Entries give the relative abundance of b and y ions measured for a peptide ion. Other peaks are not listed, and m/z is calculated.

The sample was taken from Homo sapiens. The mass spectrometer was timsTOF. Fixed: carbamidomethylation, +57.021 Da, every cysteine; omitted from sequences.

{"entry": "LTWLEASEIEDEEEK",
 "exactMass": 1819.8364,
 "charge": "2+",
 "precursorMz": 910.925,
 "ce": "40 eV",
 "mz": [215.139, 276.155, 401.218, 405.198, 514.302, 534.241, 643.345, 649.268, 714.382, 778.310, 801.414, 891.394, 930.457, 1020.437, 1043.541, 1107.469, 1172.583, 1178.506, 1287.610, 1307.548, 1420.633, 1545.696],
 "relInt": [14, 17, 31, 37, 61, 12, 100, 42, 29, 37, 31, 31, 26, 17, 17, 26, 17, 33, 34, 60, 17, 15],
 "label": ["b2", "y2", "b3", "y3", "b4", "y4", "b5", "y5", "b6", "y6", "b7", "y7", "b8", "y8", "b9", "y9", "b10", "y10", "b11", "y11", "y12", "b13"]}

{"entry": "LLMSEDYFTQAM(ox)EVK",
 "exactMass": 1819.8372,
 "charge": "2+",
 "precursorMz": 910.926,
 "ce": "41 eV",
 "mz": [358.216, 375.224, 445.248, 522.259, 574.291, 593.296, 689.317, 721.355, 822.403, 852.381, 969.471, 1100.497, 1132.534, 1247.561, 1376.604, 1463.636, 1594.676],
 "relInt": [73, 48, 71, 64, 59, 28, 88, 100, 57, 55, 78, 48, 51, 68, 63, 30, 72],
 "label": ["b3", "y3", "b4", "y4", "b5", "y5", "b6", "y6", "y7", "b7", "y8", "b9", "y9", "y10", "y11", "y12", "y13"]}

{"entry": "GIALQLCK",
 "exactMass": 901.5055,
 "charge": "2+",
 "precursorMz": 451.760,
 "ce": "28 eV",
 "mz": [242.150, 307.143, 420.228, 548.286, 661.370, 732.407, 845.491],
 "relInt": [14, 20, 23, 53, 21, 100, 12],
 "label": ["b3", "y2", "y3", "y4", "y5", "y6", "y7"]}

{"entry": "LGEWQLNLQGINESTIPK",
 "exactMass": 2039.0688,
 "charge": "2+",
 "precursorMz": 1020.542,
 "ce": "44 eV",
 "mz": [244.166, 300.155, 357.250, 486.235, 545.329, 614.293, 674.372, 727.377, 788.415, 841.420, 901.499, 954.504, 958.520, 1082.563, 1086.579, 1139.584, 1199.663, 1252.668, 1313.706, 1426.790, 1554.849],
 "relInt": [100, 56, 79, 83, 63, 52, 35, 52, 74, 22, 29, 38, 45, 28, 29, 25, 32, 32, 21, 20, 26],
 "label": ["y2", "b3", "y3", "b4", "y5", "b5", "y6", "b6", "y7", "b7", "y8", "b8", "y9", "b9", "y10", "b10", "y11", "b11", "y12", "y13", "y14"]}

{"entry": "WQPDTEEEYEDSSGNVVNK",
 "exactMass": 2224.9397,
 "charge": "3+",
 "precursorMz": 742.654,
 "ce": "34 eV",
 "mz": [261.156, 315.145, 360.224, 459.293, 527.225, 573.336, 606.281, 628.273, 630.357, 670.802, 717.389, 757.315, 804.421, 886.358, 919.448, 956.408, 1015.400, 1048.491, 1178.464, 1307.506],
 "relInt": [89, 43, 20, 25, 45, 16, 65, 28, 46, 60, 57, 53, 25, 100, 28, 53, 44, 52, 45, 14],
 "label": ["y2", "b2", "y3", "y4", "b4", "y5", "y11 2+", "b5", "y6", "y12 2+", "y7", "b6", "y8", "b7", "y9", "y17 2+", "b8", "y10", "b9", "b10"]}

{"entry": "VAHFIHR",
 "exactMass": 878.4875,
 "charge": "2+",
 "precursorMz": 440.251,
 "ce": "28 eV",
 "mz": [308.172, 312.178, 425.262, 455.240, 568.324, 572.330, 705.383, 709.389, 780.426],
 "relInt": [7, 20, 58, 14, 10, 100, 12, 34, 21],
 "label": ["b3", "y2", "y3", "b4", "b5", "y4", "b6", "y5", "y6"]}

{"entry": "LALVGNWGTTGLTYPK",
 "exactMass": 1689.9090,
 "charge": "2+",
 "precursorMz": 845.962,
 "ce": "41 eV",
 "mz": [244.166, 298.213, 397.281, 407.229, 454.302, 508.277, 568.345, 621.361, 678.382, 754.425, 779.430, 811.446, 880.477, 912.494, 937.499, 1070.563, 1123.578, 1183.647, 1237.621, 1284.695, 1294.643, 1393.711, 1447.758, 1506.795],
 "relInt": [40, 76, 61, 42, 39, 23, 15, 11, 41, 27, 9, 14, 28, 17, 100, 9, 42, 28, 19, 18, 68, 27, 14, 7],
 "label": ["y2", "b3", "b4", "y3", "b5", "y4", "b6", "y5", "y6", "b7", "y7", "b8", "y8", "b9", "y9", "b11", "y10", "b12", "y11", "b13", "y12", "y13", "b14", "y14"]}

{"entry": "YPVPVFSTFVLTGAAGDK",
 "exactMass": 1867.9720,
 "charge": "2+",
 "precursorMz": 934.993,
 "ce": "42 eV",
 "mz": [261.123, 360.192, 390.198, 457.245, 461.235, 518.257, 556.313, 619.305, 703.381, 732.389, 790.413, 978.525, 1079.573, 1137.598, 1166.605, 1313.674, 1412.742, 1509.795],
 "relInt": [100, 52, 45, 20, 33, 68, 29, 27, 22, 38, 59, 22, 49, 37, 46, 41, 22, 28],
 "label": ["b2", "b3", "y4", "b4", "y5", "y6", "b5", "y7", "b6", "y8", "b7", "y10", "y11", "b10", "y12", "y13", "y14", "y15"]}

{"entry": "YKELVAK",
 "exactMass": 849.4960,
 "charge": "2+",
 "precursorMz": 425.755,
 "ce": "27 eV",
 "mz": [292.166, 317.218, 421.208, 430.302, 534.292, 559.345, 633.361, 687.440, 704.398],
 "relInt": [41, 74, 33, 31, 26, 100, 49, 51, 28],
 "label": ["b2", "y3", "b3", "y4", "b4", "y5", "b5", "y6", "b6"]}

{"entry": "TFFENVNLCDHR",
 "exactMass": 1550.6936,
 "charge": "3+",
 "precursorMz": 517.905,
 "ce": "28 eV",
 "mz": [249.123, 312.178, 427.205, 514.241, 525.234, 578.762, 587.235, 652.296, 700.320, 725.830, 738.346, 814.362, 913.431, 965.473, 1027.474],
 "relInt": [35, 15, 48, 100, 68, 62, 33, 87, 28, 57, 27, 44, 39, 17, 34],
 "label": ["b2", "y2", "y3", "y8 2+", "b4", "y9 2+", "y4", "y10 2+", "y5", "y11 2+", "b6", "y6", "y7", "b8", "y8"]}